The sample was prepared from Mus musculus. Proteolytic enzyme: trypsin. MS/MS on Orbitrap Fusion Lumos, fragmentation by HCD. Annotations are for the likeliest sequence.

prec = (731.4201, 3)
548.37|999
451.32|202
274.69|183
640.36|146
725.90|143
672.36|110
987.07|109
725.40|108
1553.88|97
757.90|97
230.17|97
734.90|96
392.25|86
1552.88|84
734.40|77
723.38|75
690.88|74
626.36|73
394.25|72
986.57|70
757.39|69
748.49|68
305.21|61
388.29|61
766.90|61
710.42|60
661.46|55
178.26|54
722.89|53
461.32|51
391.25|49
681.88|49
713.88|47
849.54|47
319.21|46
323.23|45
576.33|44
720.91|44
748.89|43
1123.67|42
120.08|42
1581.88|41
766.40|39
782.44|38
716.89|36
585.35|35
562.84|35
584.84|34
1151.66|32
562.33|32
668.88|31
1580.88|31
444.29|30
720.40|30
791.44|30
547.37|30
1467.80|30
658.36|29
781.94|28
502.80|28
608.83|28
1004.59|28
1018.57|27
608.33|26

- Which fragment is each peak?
  548.37 -> y_2 | 451.32 -> y_1 | 274.69 -> y_2 2+ | 672.36 -> b_8 2+ | 757.90 -> b_10-H2O 2+ isotope | 723.38 -> b_9 2+ isotope | 757.39 -> b_10-H2O 2+ | 748.49 -> y_4 | 305.21 -> intact tag | 766.90 -> b_10 2+ isotope | 661.46 -> y_3 | 722.89 -> b_9 2+ | 461.32 -> b_1 | 713.88 -> b_9-H2O 2+ | 849.54 -> y_5 | 120.08 -> F immonium | 1581.88 -> b_11-CH4SO isotope | 766.40 -> b_10 2+ | 562.84 -> y_7 2+ | 1151.66 -> b_7-CH4SO | 1580.88 -> b_11-CH4SO | 1467.80 -> b_10-CH4SO | 608.83 -> b_7 2+ isotope | 1004.59 -> b_6-CH4SO | 608.33 -> b_7 2+

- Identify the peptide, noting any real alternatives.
  (+304.21)-RPM(+15.99)LYSFQTSLPK(+304.21), probability 99%